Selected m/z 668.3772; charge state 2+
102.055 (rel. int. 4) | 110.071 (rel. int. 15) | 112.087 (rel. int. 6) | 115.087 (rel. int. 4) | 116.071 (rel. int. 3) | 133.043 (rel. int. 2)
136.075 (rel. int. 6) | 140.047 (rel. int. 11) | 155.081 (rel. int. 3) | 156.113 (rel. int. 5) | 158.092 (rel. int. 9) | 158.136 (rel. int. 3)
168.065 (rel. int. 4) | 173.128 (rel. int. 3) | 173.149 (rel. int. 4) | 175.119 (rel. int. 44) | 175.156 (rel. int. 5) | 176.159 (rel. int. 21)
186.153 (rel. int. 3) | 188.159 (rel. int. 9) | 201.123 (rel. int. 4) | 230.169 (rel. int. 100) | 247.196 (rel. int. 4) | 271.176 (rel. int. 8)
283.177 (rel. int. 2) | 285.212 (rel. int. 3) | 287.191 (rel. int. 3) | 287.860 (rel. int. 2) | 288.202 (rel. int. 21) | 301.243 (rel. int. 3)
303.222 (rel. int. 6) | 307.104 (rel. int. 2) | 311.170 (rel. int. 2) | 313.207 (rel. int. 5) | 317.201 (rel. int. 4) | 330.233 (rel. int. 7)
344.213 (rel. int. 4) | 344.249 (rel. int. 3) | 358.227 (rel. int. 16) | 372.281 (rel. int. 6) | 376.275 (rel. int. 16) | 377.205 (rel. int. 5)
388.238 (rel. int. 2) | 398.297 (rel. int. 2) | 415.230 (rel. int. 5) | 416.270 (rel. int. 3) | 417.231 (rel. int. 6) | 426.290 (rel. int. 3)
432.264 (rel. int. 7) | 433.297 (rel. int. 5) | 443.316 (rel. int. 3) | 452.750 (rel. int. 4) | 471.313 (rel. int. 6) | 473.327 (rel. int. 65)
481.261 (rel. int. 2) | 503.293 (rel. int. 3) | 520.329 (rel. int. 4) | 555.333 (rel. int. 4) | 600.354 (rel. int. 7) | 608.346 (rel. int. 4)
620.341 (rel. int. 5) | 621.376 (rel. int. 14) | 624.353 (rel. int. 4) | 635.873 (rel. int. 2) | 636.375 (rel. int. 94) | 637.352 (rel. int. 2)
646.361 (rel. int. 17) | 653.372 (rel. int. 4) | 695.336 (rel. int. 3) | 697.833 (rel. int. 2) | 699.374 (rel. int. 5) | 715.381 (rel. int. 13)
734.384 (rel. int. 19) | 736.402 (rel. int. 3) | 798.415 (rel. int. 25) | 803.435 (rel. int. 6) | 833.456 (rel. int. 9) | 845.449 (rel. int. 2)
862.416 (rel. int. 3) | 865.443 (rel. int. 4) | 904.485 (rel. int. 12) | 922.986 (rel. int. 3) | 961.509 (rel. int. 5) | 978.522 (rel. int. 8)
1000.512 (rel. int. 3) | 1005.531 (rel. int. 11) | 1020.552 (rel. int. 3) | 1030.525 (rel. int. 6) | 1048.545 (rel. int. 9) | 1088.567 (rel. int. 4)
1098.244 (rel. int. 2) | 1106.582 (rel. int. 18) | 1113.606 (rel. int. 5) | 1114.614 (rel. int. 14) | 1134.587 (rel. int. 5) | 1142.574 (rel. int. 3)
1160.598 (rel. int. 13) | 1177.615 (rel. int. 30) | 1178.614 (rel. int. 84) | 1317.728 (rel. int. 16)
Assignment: [+229.1629]-TTTSNVAGSIR
How sure: 99%
Competing matches: nothing close
Precursor error: +3.1 ppm
Intensity explained: 30%
Bond coverage: 10 of 10
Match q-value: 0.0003
Source protein: BEACH domain-containing protein (NEMVEDRAFT_v1g206862, A7S4X6)
Taxon: Nematostella vectensis
Order not shown by the fragments: none
Fragment matches:
ion	m/z
y1 +R	175.119
y2 +I	288.202
y5 +AGS	503.293
y8 +SNV	803.435
y9++ +T	452.750
y10 +T	1005.531
b2 +[+229.1629]-TT	432.264
b4 +TS	620.341
b5 +N	734.384
b6 +V	833.456
b7 +A	904.485
b8 +G	961.509
b9 +S	1048.545
y1-NH3	158.092
y2-NH3	271.176
y4-NH3	415.230
y7-NH3	699.374
b9-H2O	1030.525
a1	303.222
a9	1020.552
Imm-R-NH3	112.087
cleaved tag	230.169

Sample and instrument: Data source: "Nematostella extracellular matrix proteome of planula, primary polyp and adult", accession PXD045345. Organism: Nematostella vectensis. Conditions of this sample: material: decellularized mesoglea (extracellular matrix). The protease used was trypsin. The data come from Q Exactive.